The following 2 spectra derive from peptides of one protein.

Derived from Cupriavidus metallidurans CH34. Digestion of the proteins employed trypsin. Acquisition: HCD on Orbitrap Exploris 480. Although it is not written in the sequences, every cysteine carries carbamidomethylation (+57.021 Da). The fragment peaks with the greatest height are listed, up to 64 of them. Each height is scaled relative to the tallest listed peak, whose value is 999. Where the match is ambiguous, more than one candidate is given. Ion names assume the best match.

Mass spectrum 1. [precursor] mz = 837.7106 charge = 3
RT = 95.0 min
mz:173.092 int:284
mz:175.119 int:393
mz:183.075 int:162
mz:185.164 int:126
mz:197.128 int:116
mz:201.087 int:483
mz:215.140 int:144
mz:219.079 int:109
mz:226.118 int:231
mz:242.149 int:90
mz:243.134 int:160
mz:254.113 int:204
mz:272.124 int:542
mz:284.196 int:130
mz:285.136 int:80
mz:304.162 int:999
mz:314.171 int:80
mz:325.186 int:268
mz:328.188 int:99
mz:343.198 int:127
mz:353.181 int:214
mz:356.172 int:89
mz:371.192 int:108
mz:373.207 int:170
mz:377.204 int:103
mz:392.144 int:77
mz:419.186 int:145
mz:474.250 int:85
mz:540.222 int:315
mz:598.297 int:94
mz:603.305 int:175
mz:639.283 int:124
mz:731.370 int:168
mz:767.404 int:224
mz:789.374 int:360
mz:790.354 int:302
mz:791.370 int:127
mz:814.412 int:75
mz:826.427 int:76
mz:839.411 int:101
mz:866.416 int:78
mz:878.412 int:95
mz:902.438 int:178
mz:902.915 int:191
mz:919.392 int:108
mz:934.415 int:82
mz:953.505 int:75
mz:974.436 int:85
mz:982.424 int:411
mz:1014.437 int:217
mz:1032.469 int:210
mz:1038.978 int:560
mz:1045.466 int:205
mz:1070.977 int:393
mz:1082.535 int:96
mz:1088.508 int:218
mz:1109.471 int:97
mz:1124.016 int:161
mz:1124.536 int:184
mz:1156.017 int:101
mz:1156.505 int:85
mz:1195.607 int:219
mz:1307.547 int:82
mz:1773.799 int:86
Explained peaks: 175.119 [y1], 304.162 [y2], 419.186 [y3], 603.305 [y5], 731.370 [y6], 878.412 [y7], 1109.471 [y9], 934.415 [y15 2+], 1014.437 [y16 2+], 1070.977 [y17 2+], 1156.017 [y19 2+], 201.087 [b2], 272.124 [b3], 371.192 [b4], 974.436 [y8-CH4SO], 1045.466 [y9-CH4SO], 982.424 [y16-CH4SO 2+], 1038.978 [y17-CH4SO 2+], 183.075 [b2-H2O], 254.113 [b3-H2O], 353.181 [b4-H2O], 839.411 [b8-H2O], 173.092 [a2], 343.198 [a4], 242.149 [internal AAV], 284.196 [internal AVL]
Top candidate: EAAVLCGRPWFDACM(+15.99)QAIDER 99%

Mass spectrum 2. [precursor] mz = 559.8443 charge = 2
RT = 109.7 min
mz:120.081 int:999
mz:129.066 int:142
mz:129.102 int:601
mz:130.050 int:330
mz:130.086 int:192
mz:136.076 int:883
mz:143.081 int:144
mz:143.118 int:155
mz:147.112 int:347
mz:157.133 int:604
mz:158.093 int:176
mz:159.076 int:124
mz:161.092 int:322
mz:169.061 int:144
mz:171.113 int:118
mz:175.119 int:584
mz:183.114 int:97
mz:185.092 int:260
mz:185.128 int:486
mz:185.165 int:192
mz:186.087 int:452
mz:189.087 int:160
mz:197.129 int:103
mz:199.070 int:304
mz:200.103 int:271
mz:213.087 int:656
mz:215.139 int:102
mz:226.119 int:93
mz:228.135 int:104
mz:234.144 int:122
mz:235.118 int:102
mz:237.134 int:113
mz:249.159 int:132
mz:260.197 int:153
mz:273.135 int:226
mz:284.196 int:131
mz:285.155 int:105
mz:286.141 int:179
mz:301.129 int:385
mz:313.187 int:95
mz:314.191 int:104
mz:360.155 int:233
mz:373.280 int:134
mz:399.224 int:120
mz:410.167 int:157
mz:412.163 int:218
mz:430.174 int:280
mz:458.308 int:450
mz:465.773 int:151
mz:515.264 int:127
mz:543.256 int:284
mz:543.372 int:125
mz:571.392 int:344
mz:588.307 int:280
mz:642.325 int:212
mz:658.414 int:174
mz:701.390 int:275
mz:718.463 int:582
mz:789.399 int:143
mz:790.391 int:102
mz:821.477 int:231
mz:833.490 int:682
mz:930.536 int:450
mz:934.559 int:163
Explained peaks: 147.112 [y1], 260.197 [y2], 373.280 [y3], 658.414 [y6], 821.477 [y7], 934.559 [y8], 185.128 [b2], 129.102 [y1-H2O], 130.086 [y1-NH3], 157.133 [a2], 136.076 [immonium Y]
Top candidate: LALYDGILIK 99%

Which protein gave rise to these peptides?
Probable nicotinate-nucleotide pyrophosphorylase [carboxylating] (nadC, Q1LJD0).

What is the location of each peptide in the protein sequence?
EAAVLCGRPWFDACMQAIDER (54-74), LALYDGILIK (166-175).

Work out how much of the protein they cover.
Coverage by residue: 31 of 287 (11%).